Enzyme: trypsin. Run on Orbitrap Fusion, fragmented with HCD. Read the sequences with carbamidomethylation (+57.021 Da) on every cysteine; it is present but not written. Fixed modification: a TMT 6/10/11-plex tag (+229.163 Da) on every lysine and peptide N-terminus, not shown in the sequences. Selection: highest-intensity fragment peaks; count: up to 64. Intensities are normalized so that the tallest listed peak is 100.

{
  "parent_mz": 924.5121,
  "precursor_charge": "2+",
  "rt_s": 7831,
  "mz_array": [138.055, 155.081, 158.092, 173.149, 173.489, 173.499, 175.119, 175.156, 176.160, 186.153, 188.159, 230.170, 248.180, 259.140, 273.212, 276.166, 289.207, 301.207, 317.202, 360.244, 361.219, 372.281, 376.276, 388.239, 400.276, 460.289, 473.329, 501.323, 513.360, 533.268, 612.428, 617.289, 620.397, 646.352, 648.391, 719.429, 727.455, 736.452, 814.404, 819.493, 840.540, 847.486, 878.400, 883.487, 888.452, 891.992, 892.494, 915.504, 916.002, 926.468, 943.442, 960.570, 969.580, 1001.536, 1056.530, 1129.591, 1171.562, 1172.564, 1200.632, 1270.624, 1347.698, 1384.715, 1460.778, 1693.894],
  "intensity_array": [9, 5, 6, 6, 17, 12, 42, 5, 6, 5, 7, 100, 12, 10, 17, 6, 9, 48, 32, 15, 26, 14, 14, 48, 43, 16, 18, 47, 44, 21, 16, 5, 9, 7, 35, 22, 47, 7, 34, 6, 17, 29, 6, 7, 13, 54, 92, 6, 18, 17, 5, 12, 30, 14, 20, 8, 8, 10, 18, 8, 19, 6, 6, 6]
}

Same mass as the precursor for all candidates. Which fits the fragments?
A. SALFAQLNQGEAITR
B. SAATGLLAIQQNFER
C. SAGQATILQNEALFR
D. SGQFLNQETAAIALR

The answer is A. A count of matched b and y ions gives 17 for A, 4 for B, 4 for C and 2 for D.

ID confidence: near certain, 99%
Peak labels: y1-NH3 158.092, y1 175.119, cleaved tag 230.170, y2-NH3 259.140, y2 276.166, a1 289.207, b1 317.202, a2 360.244, b2 388.239, y4 460.289, a3 473.329, b3 501.323, a4 620.397, y6 646.352, b4 648.391, b5 719.429, a6 819.493, b6 847.486, y8 888.452, prec-H2O++ 915.504, prec-NH3++ 916.002, b7 960.570, y9 1001.536, y10 1129.591, y11 1200.632, y12 1347.698, y13 1460.778
Probably co-isolated: AVLVDLEPGTM(ox)DSVR [z=2] - y3 361.219, b2 400.276, b3 513.360, b4 612.428, b5 727.455, b6 840.540, y8 878.400, b7 969.580